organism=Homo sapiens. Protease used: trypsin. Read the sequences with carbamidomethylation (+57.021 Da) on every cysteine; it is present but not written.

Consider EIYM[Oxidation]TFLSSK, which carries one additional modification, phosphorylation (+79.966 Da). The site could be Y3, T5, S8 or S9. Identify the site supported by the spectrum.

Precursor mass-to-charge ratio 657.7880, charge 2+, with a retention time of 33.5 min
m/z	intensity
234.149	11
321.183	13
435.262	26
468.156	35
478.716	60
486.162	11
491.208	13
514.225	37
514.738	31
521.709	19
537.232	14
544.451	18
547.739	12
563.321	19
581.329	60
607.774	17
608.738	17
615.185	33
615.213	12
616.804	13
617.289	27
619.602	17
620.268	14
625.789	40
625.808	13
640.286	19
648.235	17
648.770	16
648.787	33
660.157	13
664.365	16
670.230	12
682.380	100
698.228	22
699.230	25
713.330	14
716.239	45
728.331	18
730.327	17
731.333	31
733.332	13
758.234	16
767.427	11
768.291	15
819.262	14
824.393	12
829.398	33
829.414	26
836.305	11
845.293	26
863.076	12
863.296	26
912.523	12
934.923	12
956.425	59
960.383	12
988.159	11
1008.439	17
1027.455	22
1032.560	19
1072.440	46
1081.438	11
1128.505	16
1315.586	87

Y3 carries the modification: EIY[Phospho]M[Oxidation]TFLSSK. On the basis of b3 at 486.162, y6 at 682.380 and y7 at 829.414, the site that fits is Y3, not T5. The ion evidence from y5 at 581.329, y6 at 682.380 and y7 at 829.414 matches a modified Y3 and not a modification on S8. The evidence from y5 at 581.329, y6 at 682.380 and y7 at 829.414 fits Y3 and not S9.

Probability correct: 0.99
Ion assignments: 234.149 (y2); 321.183 (y3); 581.329 (y5); 682.380 (y6); 829.414 (y7); 1072.440 (y8); 486.162 (b3); 1081.438 (b8); 563.321 (y5-H2O); 664.365 (y6-H2O); 468.156 (b3-H2O); 615.185 (b4-H2O); 716.239 (b5-H2O); 863.296 (b6-H2O); 625.789 (prec-CH4SO++); 648.787 (prec-H2O++)